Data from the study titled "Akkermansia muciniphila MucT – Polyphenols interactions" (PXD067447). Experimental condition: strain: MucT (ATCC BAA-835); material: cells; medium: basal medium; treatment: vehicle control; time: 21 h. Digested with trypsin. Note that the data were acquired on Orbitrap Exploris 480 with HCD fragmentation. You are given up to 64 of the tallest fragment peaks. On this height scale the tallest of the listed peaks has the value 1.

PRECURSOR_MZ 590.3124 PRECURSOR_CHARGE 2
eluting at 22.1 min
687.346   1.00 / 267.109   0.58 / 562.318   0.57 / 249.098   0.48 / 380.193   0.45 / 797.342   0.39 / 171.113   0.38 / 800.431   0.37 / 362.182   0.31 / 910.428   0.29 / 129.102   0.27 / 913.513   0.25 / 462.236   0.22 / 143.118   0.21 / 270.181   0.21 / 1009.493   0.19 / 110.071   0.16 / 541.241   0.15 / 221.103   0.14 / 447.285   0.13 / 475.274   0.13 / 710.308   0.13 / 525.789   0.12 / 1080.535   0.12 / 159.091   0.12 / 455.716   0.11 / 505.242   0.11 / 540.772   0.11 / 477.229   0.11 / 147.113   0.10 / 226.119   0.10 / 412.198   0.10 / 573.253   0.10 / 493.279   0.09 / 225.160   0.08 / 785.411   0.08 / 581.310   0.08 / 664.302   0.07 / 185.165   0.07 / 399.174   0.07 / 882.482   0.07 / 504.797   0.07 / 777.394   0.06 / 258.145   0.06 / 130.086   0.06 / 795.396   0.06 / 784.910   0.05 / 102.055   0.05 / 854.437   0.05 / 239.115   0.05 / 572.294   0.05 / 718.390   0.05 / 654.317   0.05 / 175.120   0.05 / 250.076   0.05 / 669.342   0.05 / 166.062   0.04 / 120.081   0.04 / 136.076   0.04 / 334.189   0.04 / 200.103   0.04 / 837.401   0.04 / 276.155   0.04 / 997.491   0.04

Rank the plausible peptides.
EHIIPQWEK - confident, 99%

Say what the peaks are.
102.055 [a1], 110.071 [imm. H], 129.102 [y1-H2O], 130.086 [y1-NH3], 147.113 [y1], 159.091 [imm. W], 226.119 [int PQ], 239.115 [a2], 249.098 [b2-H2O], 258.145 [y2-H2O], 267.109 [b2], 276.155 [y2], 362.182 [b3-H2O], 380.193 [b3], 412.198 [int PQW], 462.236 [y3], 493.279 [b4], 525.789 [y8++], 541.241 [int PQWE], 581.310 [precursor-H2O++], 669.342 [y5-H2O], 687.346 [y5], 718.390 [b6], 800.431 [y6], 913.513 [y7]

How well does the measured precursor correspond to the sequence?
Computed m/z 590.3115, giving +1.6 ppm error.

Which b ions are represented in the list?
b2, b3, b4 and b6.